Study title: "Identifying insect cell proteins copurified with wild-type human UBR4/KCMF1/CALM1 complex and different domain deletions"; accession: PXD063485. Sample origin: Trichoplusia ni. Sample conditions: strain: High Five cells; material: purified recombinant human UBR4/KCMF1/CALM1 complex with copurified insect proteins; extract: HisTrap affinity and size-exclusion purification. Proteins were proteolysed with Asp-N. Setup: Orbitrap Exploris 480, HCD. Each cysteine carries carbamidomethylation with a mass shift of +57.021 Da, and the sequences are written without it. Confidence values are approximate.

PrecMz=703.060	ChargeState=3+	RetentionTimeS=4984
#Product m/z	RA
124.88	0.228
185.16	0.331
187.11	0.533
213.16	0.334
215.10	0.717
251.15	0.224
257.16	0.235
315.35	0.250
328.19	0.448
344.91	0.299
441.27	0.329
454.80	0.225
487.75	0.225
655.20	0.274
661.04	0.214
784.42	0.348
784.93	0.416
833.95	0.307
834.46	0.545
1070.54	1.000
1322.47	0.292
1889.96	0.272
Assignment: DVIIVLQQKPHDIFQRTG (confidence 90%)
PTMs: none
Chemical formula: C95H155N27O27
Species: Trichoplusia ni
Precursor neutral mass: 2106.158 Da
What each peak is:
- 1070.54: y9
- 784.42: y13++
- 833.95: y14++ +V
- 215.10: b2 +DV
- 328.19: b3 +I
- 441.27: b4 +I
- 187.11: a2
- 185.16: VI-CO internal
- 213.16: VI internal
- 257.16: QK internal
- 784.93: y13++ isotope
- 834.46: y14++ isotope